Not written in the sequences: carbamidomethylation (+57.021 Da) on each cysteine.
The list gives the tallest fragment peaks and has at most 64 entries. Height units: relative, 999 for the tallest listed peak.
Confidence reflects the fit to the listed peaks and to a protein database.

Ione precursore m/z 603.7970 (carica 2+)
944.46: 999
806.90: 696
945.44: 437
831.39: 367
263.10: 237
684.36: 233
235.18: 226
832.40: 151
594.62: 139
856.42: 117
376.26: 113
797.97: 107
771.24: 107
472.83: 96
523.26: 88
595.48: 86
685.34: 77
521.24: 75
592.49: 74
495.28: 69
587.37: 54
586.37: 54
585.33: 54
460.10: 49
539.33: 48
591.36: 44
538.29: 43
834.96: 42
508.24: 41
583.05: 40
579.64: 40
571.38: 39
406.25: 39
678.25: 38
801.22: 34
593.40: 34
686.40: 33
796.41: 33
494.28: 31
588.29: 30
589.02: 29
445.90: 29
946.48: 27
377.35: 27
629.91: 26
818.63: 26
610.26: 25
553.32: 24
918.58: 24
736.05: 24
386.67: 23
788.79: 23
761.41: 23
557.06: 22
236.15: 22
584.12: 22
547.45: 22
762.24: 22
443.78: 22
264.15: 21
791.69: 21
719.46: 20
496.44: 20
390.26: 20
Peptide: YVLFYDMGAK
Confidence: confident
Chemical formula: C58H83N11O15S | Theoretical neutral mass: 1205.5791 Da | Mass error: +0.3 ppm | Matched intensity: 58% | Precursor neutral mass: 1205.579 Da | Order not fixed by the main ion series: Y1-V2, M7-K10
What each peak is:
944.46: 999 (y8+)
806.90: 696 (?)
945.44: 437 (y8+ 13C)
831.39: 367 (y7+)
263.10: 237 (b2+)
684.36: 233 (y6+)
235.18: 226 (a2+)
832.40: 151 (y7+ 13C)
594.62: 139 (precursor-H2O++)
856.42: 117 (?)
376.26: 113 (b3+)
797.97: 107 (?)
771.24: 107 (?)
472.83: 96 (y8++)
523.26: 88 (b4+)
595.48: 86 (?)
685.34: 77 (y6+ 13C)
521.24: 75 (y5+)
592.49: 74 (?)
495.28: 69 (a4+)
587.37: 54 (?)
586.37: 54 (?)
585.33: 54 (?)
460.10: 49 (?)
539.33: 48 (?)
591.36: 44 (?)
538.29: 43 (?)
834.96: 42 (?)
508.24: 41 (?)
583.05: 40 (?)
579.64: 40 (?)
571.38: 39 (?)
406.25: 39 (y4+)
678.25: 38 (?)
801.22: 34 (?)
593.40: 34 (?)
686.40: 33 (b5+)
796.41: 33 (?)
494.28: 31 (?)
588.29: 30 (?)
589.02: 29 (?)
445.90: 29 (?)
946.48: 27 (?)
377.35: 27 (b3+ 13C)
629.91: 26 (?)
818.63: 26 (?)
610.26: 25 (?)
553.32: 24 (?)
918.58: 24 (?)
736.05: 24 (?)
386.67: 23 (?)
788.79: 23 (?)
761.41: 23 (?)
557.06: 22 (?)
236.15: 22 (?)
584.12: 22 (?)
547.45: 22 (?)
762.24: 22 (?)
443.78: 22 (?)
264.15: 21 (?)
791.69: 21 (?)
719.46: 20 (?)
496.44: 20 (?)
390.26: 20 (?)

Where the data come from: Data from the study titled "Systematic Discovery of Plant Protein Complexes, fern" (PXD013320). organism=Ceratopteris richardii. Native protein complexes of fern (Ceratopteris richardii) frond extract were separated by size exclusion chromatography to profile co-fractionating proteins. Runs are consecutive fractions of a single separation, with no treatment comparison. The sample: run type: fraction series; material: frond extract; extract: native extract, size exclusion chromatography. Cleaved with trypsin. These spectra were measured on Orbitrap Fusion. Expect fragment mass errors of up to 0.5 m/z.